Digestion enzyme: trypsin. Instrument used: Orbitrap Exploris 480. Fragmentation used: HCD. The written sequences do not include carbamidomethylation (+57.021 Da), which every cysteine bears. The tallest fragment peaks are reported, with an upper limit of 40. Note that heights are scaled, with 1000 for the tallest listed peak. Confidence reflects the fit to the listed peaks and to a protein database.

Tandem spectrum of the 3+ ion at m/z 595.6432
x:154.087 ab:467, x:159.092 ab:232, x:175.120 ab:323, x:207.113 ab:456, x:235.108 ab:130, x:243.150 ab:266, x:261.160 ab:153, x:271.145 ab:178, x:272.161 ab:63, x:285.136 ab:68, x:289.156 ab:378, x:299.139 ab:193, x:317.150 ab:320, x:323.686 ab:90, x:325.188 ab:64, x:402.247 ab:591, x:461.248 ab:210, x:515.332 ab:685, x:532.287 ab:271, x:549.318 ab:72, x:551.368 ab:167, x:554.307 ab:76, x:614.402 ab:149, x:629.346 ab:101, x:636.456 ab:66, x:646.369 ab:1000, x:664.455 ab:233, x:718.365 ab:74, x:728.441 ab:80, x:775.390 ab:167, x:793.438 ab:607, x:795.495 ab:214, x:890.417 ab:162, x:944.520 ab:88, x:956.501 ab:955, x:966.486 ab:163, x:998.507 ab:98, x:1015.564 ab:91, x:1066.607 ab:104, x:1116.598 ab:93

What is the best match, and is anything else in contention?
{"SFTGLYTADTNVIGAVR": "99%"}

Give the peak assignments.
- 175.120: y1
- 207.113: a2
- 235.108: b2
- 272.161: internal TGL
- 402.247: y4
- 515.332: y5
- 614.402: y6
- 728.441: y7
- 944.520: y9
- 1015.564: y10
- 1116.598: y11

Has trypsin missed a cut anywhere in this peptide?
Missed cleavages: none.

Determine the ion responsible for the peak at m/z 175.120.
What appears at m/z 175.120 is y1, namely the last residue (R), charge 1+.

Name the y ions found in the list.
y1, y4, y5, y6, y7, y9, y10 and y11.